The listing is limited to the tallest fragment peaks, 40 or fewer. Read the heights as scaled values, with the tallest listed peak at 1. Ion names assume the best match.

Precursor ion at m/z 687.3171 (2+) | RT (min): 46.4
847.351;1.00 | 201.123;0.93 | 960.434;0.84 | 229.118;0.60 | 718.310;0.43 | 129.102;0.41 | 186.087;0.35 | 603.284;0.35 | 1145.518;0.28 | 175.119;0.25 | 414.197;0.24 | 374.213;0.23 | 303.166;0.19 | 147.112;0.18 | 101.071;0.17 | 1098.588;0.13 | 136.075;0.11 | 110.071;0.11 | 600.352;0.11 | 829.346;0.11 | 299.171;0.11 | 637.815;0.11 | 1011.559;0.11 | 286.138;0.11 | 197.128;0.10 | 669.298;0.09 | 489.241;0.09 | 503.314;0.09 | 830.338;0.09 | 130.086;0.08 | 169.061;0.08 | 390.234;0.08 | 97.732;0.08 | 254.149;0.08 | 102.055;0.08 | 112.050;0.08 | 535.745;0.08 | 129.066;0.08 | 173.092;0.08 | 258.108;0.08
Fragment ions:
847.35: y7
201.12: a2
960.43: y8
229.12: b2
718.31: y6
186.09: GQ internal
603.28: y5
1145.52: y10
175.12: y1
414.20: b4
374.21: y3
101.07: Q immonium
829.35: y7-H2O
299.17: LGQ internal
286.14: b3
489.24: y4
102.06: E immonium
535.75: y9-H2O^2
Suggested sequence: DLGQIEDNDQAR [near certain]
Elemental formula: C54H88N18O24; Calculated mass: 1372.6219 Da; Matched intensity: 71%; From protein: Disco interacting protein 2 homolog C (Dip2c, E9PWR4); Residues: 957-968; Taxon: Mus musculus; Measured neutral mass: 1372.620 Da; Order not fixed by the main ion series: D1-L2, Q10-A11

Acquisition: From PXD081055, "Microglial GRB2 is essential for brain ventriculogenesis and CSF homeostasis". Source organism: Mus musculus. Sample details: material: whole brain; genotype: microglia-specific Grb2 knockout (Cx3cr1-Cre Grb2 fl/fl); health: hydrocephalus. Cleavage enzyme: trypsin. Acquired on Q Exactive Plus with HCD.